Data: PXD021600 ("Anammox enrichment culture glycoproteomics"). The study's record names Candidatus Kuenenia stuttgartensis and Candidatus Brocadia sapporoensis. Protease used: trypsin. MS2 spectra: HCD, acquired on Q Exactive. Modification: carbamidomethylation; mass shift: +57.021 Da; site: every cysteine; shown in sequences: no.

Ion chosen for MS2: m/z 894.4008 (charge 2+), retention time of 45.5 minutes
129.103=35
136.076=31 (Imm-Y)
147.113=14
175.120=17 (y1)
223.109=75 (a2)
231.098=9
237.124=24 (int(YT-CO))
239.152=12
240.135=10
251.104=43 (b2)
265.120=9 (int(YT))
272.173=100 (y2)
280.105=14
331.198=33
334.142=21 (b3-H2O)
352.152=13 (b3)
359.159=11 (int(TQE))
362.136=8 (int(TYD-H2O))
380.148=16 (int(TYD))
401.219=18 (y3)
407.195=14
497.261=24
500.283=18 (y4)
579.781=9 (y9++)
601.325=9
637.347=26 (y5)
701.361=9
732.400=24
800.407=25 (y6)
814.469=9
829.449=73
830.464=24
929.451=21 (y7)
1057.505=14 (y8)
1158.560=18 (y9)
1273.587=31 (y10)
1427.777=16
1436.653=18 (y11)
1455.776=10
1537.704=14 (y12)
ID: SYTYDTQEYHVEPR [99%]
Formula: C79H110N20O28
Calculated mass: 1786.7798 Da
Precursor error: +4.0 ppm
Explained intensity: 63%
Protein: Strongly similar to cd1 nitrite reductase NirS (nirS, Q1Q4F5)
Position in protein: 355-368
Taxon: Kuenenia stuttgartiensis